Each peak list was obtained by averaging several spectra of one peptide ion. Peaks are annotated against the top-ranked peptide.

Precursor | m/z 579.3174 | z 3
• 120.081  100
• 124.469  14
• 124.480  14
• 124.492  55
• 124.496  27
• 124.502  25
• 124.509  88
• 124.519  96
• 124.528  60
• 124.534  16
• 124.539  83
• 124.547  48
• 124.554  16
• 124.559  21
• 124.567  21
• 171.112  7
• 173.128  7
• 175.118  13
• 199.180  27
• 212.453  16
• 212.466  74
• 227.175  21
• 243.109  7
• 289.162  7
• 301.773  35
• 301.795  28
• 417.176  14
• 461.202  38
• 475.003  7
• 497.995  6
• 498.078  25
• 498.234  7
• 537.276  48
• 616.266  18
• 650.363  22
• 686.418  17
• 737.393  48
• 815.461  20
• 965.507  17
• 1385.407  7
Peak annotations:
ion	m/z
y1	175.12
y4	537.28
y5	650.36
y6	737.39
y8	965.51
b2	227.18
a2	199.18
int(PTFD)	461.20
imm(F)	120.08
Possible identities:
  LLAGAPTFDLSISQFR [0.90]
Formula: C80H126N20O23
Calculated mass: 1734.9305 Da
Cleavages seen: 6 of 15
Source protein: Uncharacterized protein YiiQ (yiiQ, P32160)
Location: 35-50
Protein's organism: Escherichia coli
Residues the ladder does not order: A3-F8, D9-L10, S13-F15

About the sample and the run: Species: Escherichia coli. Ion dissociation was performed by HCD.